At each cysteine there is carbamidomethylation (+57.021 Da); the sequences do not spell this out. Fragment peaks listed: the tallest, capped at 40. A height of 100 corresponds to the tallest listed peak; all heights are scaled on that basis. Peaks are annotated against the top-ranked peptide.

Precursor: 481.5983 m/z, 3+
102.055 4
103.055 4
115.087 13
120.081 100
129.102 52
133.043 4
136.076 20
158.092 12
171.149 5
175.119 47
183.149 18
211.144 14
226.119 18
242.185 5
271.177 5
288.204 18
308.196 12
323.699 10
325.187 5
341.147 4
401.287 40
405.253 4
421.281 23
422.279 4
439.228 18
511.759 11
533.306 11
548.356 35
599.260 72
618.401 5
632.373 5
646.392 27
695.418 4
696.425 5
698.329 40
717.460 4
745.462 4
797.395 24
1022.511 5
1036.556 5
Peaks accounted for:
599.260 → y(4)
175.119 → y(1)
698.329 → y(5)
646.392 → b(6)
797.395 → y(6)
421.281 → b(4)
136.076 → imm(Y)
183.149 → a(2)
226.119 → int. PQ
439.228 → y(3)
211.144 → b(2)
308.196 → b(3)
158.092 → y(1)-NH3
533.306 → int. PPLPQ
511.759 → y(8)++
632.373 → int. PPLPQV
325.187 → int. PQV
618.401 → a(6)
1022.511 → y(8)
133.043 → imm(C(cam))
745.462 → b(7)
405.253 → int. PPLP
717.460 → a(7)
Candidate: LPPLPQVVCTYR (prob. 0.99)
Chemical formula: C66H107N17O17S | Calculated mass: 1441.7752 Da | Precursor error: -1.4 ppm | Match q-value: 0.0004 | From protein: Lutropin subunit beta (LHB, P01229) | Specificity: one end was not made by the enzyme | Order not fixed by the main ion series: L1-P2, P5-Q6, T10-Y11

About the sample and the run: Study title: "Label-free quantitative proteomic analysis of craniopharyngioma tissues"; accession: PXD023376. In terms of species, the sample is from Homo sapiens. Sample conditions: material: tumor tissue; clinical group: adamantinomatous craniopharyngioma. Cleavage enzyme: trypsin. Spectra from Q Exactive Plus, fragmentation method HCD.